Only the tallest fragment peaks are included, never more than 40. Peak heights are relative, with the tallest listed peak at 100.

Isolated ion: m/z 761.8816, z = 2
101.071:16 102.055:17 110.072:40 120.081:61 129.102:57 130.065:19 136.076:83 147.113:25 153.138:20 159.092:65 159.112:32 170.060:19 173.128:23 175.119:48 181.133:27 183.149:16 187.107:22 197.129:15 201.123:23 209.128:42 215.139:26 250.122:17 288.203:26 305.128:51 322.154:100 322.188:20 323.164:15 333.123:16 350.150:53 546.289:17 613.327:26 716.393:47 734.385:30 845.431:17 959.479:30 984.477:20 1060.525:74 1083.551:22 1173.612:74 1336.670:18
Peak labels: 175.12 [y1] | 288.20 [y2] | 546.29 [y4] | 716.39 [y6] | 845.43 [y7] | 959.48 [y8] | 1060.53 [y9] | 1173.61 [y10] | 1336.67 [y11] | 350.15 [b2] | 322.15 [a2] | 197.13 [internal LT-H2O] | 215.14 [internal LT] | 102.06 [imm. E] | 136.08 [imm. Y] | 159.09 [imm. W]
Top hit: WYLTNEGIEELR 99%
Modified residues: none | Elemental formula: C69H103N17O22 | Calculated mass: 1521.7464 Da | Precursor mass error: +1.5 ppm | Share of listed intensity explained: 52% | Backbone bonds with an ion: 9 of 11 | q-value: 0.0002 | Specificity: one end was not made by the enzyme | Residues the ladder does not order: G7-I8

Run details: In terms of species, the sample is from Drosophila melanogaster. Peptides were generated by digestion with trypsin. Fragmentation by HCD; spectra measured on Q Exactive.